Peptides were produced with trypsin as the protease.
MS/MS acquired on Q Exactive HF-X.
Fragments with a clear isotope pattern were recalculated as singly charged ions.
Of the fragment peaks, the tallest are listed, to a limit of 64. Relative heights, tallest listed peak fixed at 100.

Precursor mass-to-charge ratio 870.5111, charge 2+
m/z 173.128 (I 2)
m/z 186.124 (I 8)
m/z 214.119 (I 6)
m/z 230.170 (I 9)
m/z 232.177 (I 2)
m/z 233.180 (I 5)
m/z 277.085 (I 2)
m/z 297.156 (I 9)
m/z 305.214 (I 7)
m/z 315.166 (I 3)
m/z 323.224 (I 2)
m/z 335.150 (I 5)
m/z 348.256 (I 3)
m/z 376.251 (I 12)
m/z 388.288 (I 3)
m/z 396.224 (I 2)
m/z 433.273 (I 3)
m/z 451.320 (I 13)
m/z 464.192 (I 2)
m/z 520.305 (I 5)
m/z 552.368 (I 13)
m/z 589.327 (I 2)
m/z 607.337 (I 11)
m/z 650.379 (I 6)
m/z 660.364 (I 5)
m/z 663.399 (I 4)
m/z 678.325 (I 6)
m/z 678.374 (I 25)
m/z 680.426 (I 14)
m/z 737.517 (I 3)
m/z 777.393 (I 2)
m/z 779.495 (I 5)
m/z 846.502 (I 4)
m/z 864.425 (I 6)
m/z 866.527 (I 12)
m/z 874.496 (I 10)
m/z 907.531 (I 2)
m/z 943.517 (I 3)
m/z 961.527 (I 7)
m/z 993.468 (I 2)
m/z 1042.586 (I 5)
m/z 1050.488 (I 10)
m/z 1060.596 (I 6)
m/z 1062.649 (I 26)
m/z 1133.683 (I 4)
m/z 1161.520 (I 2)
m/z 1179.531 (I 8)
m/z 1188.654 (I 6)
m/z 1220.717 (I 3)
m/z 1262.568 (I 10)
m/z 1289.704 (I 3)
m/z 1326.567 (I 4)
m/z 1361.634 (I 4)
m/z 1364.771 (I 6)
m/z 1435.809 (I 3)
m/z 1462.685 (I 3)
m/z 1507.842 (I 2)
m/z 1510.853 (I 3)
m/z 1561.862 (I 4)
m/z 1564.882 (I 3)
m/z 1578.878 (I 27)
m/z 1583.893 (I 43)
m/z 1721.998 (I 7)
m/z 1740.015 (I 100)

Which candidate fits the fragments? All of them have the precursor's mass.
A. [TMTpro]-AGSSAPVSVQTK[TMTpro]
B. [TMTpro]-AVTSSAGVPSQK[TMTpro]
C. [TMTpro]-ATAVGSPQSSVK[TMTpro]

A ([TMTpro]-AGSSAPVSVQTK[TMTpro]).

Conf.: 99%
Annotated peaks: 451.32 = y1, 552.37 = y2, 680.43 = y3, 779.50 = y4, 866.53 = y5, 1062.65 = y7, 1133.68 = y8, 1220.72 = y9, 1364.77 = y11, 376.25 = b1, 433.27 = b2, 520.31 = b3, 607.34 = b4, 678.37 = b5, 874.50 = b7, 961.53 = b8, 1060.60 = b9, 1188.65 = b10, 1289.70 = b11, 663.40 = y3-NH3, 589.33 = b4-H2O, 660.36 = b5-H2O, 943.52 = b8-H2O, 1042.59 = b9-H2O, 348.26 = a1, 650.38 = a5, 846.50 = a7, 1740.02 = precursor, 297.16 = int. SVQ-H2O, 315.17 = int. SVQ, 305.21 = cleaved tag